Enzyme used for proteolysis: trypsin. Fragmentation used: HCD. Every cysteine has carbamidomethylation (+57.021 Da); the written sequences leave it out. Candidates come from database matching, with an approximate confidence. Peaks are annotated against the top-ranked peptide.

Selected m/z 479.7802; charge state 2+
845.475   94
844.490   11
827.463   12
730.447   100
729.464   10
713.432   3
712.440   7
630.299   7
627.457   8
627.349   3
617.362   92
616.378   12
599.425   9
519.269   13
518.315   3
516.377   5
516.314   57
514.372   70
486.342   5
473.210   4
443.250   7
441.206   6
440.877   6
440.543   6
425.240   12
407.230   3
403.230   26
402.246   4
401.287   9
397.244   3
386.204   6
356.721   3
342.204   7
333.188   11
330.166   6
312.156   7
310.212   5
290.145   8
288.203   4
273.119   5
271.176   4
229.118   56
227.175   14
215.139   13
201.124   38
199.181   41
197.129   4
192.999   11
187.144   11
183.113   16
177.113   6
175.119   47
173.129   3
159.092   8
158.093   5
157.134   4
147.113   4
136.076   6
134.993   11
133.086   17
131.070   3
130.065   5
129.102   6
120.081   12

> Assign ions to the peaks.
175.12 y1
290.15 y2
403.23 y3
516.31 y4
617.36 y5
730.45 y6
845.48 y7
229.12 b2
342.20 b3
443.25 b4
158.09 y1-NH3
273.12 y2-NH3
386.20 y3-NH3
712.44 y6-H2O
356.72 y6-H2O^2
827.46 y7-H2O
425.24 b4-H2O
201.12 a2
187.14 LT-CO internal
197.13 LT-H2O internal
199.18 LL-CO internal
215.14 LT internal
227.18 LL internal
312.16 DLT-H2O internal
330.17 DLT internal

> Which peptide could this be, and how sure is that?
#1 IDLTLLN(deam)R	99%